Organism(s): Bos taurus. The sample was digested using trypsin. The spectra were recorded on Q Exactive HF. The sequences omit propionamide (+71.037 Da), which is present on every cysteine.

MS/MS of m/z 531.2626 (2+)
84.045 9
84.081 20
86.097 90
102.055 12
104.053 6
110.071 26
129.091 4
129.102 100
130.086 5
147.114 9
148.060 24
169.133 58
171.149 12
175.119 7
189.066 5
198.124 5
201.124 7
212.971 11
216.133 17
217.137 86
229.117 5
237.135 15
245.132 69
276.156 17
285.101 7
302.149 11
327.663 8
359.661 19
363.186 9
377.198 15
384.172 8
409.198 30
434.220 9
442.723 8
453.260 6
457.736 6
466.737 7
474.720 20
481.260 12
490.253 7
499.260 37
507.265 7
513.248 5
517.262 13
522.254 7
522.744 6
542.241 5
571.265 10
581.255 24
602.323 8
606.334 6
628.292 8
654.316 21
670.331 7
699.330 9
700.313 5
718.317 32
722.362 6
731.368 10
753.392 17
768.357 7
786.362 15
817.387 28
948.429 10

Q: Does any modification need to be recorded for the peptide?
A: Yes (oxidation on M5).

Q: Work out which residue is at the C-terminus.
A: Glutamate, symbol E.

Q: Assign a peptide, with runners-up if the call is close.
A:
- LMVHM(+15.99)ASKE (firm)

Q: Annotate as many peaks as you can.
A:
y1: 148.06
y2: 276.16
y3: 363.19
y4: 434.22
y5: 581.26
y6: 718.32
y6++: 359.66
y7: 817.39
y7++: 409.20
y8: 948.43
y8++: 474.72
b2: 245.13
b4: 481.26
b5: 628.29
b6: 699.33
b7: 786.36
b8++: 457.74
y5-CH4SO: 517.26
y6-CH4SO: 654.32
y6-H2O: 700.31
y6-CH4SO++: 327.66
y7-CH4SO: 753.39
y7-CH4SO++: 377.20
b7-CH4SO: 722.36
b7-H2O: 768.36
a2: 217.14
a4: 453.26
precursor-CH4SO++: 499.26
precursor-H2O++: 522.25
precursor-NH3++: 522.74
int(SK-H2O): 198.12
int(SK): 216.13
int(VH): 237.14
int(HM(+15.99)): 285.10
int(VHM(+15.99)): 384.17
Imm-E-H2O: 84.05
Imm-K-NH3: 84.08
Imm-L/I: 86.10
Imm-E: 102.06
Imm-M: 104.05
Imm-H: 110.07

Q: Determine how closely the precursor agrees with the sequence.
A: Theoretical m/z = 531.2595, thus error = +5.8 ppm.

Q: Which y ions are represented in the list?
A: y1, y2, y3, y4, y5, y6, y7 and y8.